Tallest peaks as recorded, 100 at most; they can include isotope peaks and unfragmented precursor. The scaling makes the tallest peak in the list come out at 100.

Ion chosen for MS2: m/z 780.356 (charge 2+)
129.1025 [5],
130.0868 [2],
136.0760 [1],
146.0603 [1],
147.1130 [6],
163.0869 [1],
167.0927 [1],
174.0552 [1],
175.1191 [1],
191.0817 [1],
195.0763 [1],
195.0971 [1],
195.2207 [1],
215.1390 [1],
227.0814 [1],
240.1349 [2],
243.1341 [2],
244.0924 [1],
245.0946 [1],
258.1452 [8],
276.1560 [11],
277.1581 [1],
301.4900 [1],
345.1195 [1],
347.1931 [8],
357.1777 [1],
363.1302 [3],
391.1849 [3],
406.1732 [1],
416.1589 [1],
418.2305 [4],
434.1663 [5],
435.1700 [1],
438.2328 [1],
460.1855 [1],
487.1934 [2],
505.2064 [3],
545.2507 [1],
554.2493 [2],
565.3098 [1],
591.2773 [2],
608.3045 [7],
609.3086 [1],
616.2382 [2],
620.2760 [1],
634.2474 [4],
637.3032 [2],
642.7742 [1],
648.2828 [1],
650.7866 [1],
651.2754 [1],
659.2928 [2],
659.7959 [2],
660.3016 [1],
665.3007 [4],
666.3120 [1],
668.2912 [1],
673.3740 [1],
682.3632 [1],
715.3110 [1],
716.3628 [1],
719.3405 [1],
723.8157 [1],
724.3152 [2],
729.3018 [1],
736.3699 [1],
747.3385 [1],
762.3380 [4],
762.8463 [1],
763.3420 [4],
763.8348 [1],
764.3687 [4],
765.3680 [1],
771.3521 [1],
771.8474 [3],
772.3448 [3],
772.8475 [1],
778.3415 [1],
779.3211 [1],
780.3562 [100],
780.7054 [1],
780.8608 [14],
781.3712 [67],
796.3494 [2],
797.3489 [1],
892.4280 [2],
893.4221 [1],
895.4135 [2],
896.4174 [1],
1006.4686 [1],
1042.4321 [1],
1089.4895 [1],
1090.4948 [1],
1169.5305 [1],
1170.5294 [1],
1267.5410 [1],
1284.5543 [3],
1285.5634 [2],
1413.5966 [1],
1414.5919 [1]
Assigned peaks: y1+ +K at 147.1130, y2+ +E at 276.1560, y3+ +D at 391.1849, y4+ +Y at 554.2493, y5+ +N at 668.2912, y6+ +Q at 796.3494, y7+ +V at 895.4135, y8+ +H(+57.02) at 1089.4895, y8++ at 545.2507, y10++ +NN at 659.2928, y11++ +E at 723.8157, b2+ +IE at 243.1341, b3+ +N at 357.1777, b5+ +NH(+57.02) at 665.3007, b6+ +V at 764.3687, b7+ +Q at 892.4280, b8+ +N at 1006.4686, b9+ +Y at 1169.5305, b10+ +D at 1284.5543, b10++ at 642.7742, b11+ +E at 1413.5966, y1-H2O+ at 129.1025, y1-NH3+ at 130.0868, y2-H2O+ at 258.1452, y6-H2O+ at 778.3415, y10-NH3++ at 650.7866, y11-NH3++ at 715.3110, b5-NH3+ at 648.2828, b6-NH3+ at 747.3385, b10-NH3+ at 1267.5410, a2+ at 215.1390, a5+ at 637.3032, a6+ at 736.3699, prec-H2O++ at 771.3521, prec-NH3++ at 771.8474, prec++ at 780.3562, int(EN) at 244.0924, int(QNY) at 406.1732, immonium Y at 136.0760, y2+ 13C at 277.1581, y10++ 13C at 659.7959, y10++ 13C2 at 660.3016, y11++ 13C at 724.3152, b6+ 13C at 765.3680, prec-NH3++ 13C at 772.3448, prec-NH3++ 13C2 at 772.8475, prec++ 13C at 780.8608, y6+ 13C at 797.3489, y7+ 13C at 896.4174, y8+ 13C at 1090.4948, b9+ 13C at 1170.5294, b10+ 13C at 1285.5634, b11+ 13C at 1414.5919
Putative peptide: IENNH(+57.02)VQNYDEK - highly likely
Mods: carbamidomethylation on H5; Backbone bonds with an ion: 11 of 11; Protein: Eukaryotic translation initiation factor 4E binding protein 1 (EIF4EBP1, A0A8V0ZBV4); Observed mass: 1558.697 Da; Stretches of unproven order: none

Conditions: Sample details: organism: Gallus gallus; fraction: high-pH fraction 7. The peptides result from digestion with trypsin. For these measurements the instrument was Q Exactive and fragmentation was done by HCD.